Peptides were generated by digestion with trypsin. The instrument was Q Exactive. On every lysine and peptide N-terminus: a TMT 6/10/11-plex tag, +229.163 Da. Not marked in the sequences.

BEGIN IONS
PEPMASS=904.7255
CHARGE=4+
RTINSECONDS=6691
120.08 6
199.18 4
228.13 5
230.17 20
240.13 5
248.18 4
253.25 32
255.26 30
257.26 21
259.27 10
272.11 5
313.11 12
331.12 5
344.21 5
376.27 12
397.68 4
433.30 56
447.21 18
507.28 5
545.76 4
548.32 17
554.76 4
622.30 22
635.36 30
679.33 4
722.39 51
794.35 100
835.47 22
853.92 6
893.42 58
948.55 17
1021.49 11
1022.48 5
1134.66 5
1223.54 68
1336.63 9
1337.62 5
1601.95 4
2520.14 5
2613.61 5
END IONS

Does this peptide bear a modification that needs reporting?
None.

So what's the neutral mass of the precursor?
3614.873 Da, from (m/z − 1.00728) × 4.

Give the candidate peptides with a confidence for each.
NYDGDVQSDLLAQGFGSLGLMASVLLSSDGK
Estimated probability: 99%

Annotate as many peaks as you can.
b5 794.35
b9 1223.54
b6 893.42
y2 433.30
y5 722.39
y4 635.36
y6 835.47
b3 622.30
tag ion 230.17
y7 948.55
y3 548.32
int(QSD-H2O) 313.11
y1 376.27
b7 1021.49
b10 1336.63
imm. F 120.08
b2 507.28
int(VQ) 228.13
b1 344.21
int(QSD) 331.12
y9 1134.66
b4 679.33

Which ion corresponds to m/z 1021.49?
For m/z 1021.49, the assignment is b7: the first 7 residues (NYDGDVQ), charge 1+.

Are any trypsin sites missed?
There are none.

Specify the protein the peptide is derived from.
Isocitrate dehydrogenase [NADP] (KIW84_011413, A0A9D5BEU8, Pisum sativum), residues 344 to 374.

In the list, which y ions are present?
y1, y2, y3, y4, y5, y6, y7 and y9.